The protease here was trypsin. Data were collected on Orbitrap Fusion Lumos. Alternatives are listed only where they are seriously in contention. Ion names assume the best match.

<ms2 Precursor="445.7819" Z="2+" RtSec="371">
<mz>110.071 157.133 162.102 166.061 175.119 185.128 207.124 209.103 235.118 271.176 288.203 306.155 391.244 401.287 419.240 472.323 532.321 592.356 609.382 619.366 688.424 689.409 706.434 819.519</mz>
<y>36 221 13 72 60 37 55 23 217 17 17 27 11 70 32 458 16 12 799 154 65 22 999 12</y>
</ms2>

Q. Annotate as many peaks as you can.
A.
- y1 +R, 175.119
- y4 +LLA, 472.323
- b2 +HP, 235.118
- b4 +LA, 419.240
- b5 +L, 532.321
- a2, 207.124
- a4, 391.244
- Imm-H, 110.071

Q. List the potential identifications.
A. HPLALLAR, good

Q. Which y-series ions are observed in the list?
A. y1 and y4.